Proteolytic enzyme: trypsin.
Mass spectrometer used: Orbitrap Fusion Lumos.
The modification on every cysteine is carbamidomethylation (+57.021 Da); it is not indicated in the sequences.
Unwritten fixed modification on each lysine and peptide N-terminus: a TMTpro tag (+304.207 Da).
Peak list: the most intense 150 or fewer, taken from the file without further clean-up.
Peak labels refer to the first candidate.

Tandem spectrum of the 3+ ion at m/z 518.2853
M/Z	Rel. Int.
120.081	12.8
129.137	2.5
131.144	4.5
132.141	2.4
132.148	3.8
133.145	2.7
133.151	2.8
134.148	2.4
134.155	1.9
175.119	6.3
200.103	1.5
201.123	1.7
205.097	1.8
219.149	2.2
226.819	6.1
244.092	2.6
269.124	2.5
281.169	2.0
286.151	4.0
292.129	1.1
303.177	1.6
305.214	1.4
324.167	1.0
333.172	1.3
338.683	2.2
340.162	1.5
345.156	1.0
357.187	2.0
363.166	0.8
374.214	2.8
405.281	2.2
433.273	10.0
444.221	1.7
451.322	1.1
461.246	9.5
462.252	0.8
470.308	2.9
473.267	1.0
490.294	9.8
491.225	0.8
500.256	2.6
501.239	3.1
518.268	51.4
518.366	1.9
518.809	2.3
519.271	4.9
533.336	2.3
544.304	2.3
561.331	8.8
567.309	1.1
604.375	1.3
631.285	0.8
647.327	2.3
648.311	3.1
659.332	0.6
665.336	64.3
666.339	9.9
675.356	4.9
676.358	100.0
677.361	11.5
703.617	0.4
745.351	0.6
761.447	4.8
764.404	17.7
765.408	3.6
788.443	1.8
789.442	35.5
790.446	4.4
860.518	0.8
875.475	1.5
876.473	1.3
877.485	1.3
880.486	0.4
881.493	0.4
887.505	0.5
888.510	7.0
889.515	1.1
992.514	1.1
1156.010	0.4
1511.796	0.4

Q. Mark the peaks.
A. [(175.119, "y1 +R"), (303.177, "y2 +Q"), (374.214, "y3 +A"), (461.246, "y4 +S"), (665.336, "y6 +FG"), (333.172, "y6++"), (764.404, "y7 +V"), (877.485, "y8 +I"), (992.514, "y9 +D"), (433.273, "b1 +Q"), (490.294, "b2 +G"), (561.331, "b3 +A"), (676.358, "b4 +D"), (789.442, "b5 +I"), (888.510, "b6 +V"), (286.151, "y2-NH3"), (357.187, "y3-NH3"), (444.221, "y4-NH3"), (500.256, "y5-H2O"), (501.239, "y5-NH3"), (647.327, "y6-H2O"), (648.311, "y6-NH3"), (324.167, "y6-H2O++"), (473.267, "b2-NH3"), (544.304, "b3-NH3"), (659.332, "b4-NH3"), (405.281, "a1"), (533.336, "a3"), (761.447, "a5"), (860.518, "a6"), (200.103, "internal AQ"), (205.097, "internal FG"), (244.092, "internal GAD"), (292.129, "internal FGS"), (363.166, "internal FGSA"), (120.081, "imm(F)"), (305.214, "intact tag"), (129.137, "reporter ion"), (131.144, "reporter ion"), (132.141, "reporter ion"), (132.148, "reporter ion"), (133.145, "reporter ion"), (133.151, "reporter ion"), (134.148, "reporter ion"), (134.155, "reporter ion"), (462.252, "y4 isotope"), (666.339, "y6 isotope"), (677.361, "b4 isotope"), (765.408, "y7 isotope"), (790.446, "b5 isotope"), (889.515, "b6 isotope")]

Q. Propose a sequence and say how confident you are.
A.
1. QGADIVFGSAQR [near certain, 99%]